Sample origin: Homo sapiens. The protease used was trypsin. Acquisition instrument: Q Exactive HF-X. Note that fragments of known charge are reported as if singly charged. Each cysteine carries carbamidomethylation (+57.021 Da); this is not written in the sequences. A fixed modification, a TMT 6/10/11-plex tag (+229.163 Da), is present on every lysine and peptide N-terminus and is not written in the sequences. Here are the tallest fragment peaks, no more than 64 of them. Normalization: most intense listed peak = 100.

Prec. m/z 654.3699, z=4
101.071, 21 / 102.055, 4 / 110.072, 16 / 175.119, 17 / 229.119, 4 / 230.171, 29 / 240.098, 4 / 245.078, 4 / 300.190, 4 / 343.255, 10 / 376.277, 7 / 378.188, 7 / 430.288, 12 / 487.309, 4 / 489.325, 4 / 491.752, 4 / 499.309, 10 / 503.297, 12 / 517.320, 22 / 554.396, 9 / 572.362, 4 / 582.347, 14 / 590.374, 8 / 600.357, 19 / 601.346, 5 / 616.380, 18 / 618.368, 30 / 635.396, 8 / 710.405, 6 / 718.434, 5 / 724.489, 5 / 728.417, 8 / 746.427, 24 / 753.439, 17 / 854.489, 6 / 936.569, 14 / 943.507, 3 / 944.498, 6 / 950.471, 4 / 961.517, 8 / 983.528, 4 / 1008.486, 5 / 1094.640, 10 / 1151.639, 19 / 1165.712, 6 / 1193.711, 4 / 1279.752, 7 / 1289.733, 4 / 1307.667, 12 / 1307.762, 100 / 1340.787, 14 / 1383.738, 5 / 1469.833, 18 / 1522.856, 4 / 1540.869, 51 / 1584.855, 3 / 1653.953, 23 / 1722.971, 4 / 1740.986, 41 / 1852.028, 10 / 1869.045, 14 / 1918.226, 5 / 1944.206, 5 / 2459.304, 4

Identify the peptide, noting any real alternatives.
1. LSSTQQSLAEKETHLTNLR (0.99)

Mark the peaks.
* 175.119 = y_1 +R
* 503.297 = y_4 +TNL
* 616.380 = y_5 +L
* 753.439 = y_6 +H
* 854.489 = y_7 +T
* 983.528 = y_8 +E
* 1340.787 = y_9 +K
* 1469.833 = y_10 +E
* 1540.869 = y_11 +A
* 1653.953 = y_12 +L
* 1740.986 = y_13 +S
* 1869.045 = y_14 +Q
* 343.255 = b_1 +L
* 430.288 = b_2 +S
* 517.320 = b_3 +S
* 618.368 = b_4 +T
* 746.427 = b_5 +Q
* 961.517 = b_7 +QS
* 1522.856 = y_11-H2O
* 1722.971 = y_13-H2O
* 1852.028 = y_14-NH3
* 499.309 = b_3-H2O
* 600.357 = b_4-H2O
* 728.417 = b_5-H2O
* 943.507 = b_7-H2O
* 944.498 = b_7-NH3
* 489.325 = a_3
* 590.374 = a_4
* 718.434 = a_5
* 487.309 = EK internal
* 101.071 = imm(Q)
* 102.055 = imm(E)
* 110.072 = imm(H)
* 230.171 = cleaved tag

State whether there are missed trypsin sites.
Yes, 1: after K11.

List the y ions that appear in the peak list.
y1, y4, y5, y6, y7, y8, y9, y10, y11, y12, y13 and y14.

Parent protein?
ELKS/Rab6-interacting/CAST family member 1 (ERC1, Q8IUD2), residues 895 to 913.